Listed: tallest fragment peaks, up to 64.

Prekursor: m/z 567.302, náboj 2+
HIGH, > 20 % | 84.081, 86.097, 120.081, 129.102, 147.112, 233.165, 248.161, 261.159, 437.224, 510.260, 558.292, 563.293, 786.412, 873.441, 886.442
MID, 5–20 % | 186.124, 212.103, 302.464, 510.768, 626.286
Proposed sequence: FLSGTHKDTK [highly likely, 90%]
Mods: none
Formula: C50H80N14O16
Theoretical neutral mass: 1132.5877 Da
Matched intensity: 86%
Bond coverage: 4 of 9
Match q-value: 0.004
Protein: Transcription elongation factor (100115830, A0A7M7LLC7)
Residues: 80-89
Organism: Nasonia vitripennis
Order taken from the database: F1-L2, G4-D8
Interpreted peaks:
- 84.081: K-NH3 immonium
- 86.097: L/I immonium
- 120.081: F immonium
- 129.102: y1-H2O
- 147.112: y1
- 233.165: a2
- 248.161: y2
- 261.159: b2
- 437.224: y8++
- 558.292: prec-H2O++
- 786.412: y7
- 873.441: y8
- 886.442: b8

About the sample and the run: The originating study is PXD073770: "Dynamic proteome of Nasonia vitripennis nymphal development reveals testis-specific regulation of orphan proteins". The sample originates from Nasonia vitripennis. The peptides come from proteins digested with trypsin. Acquisition was done on Q Exactive HF.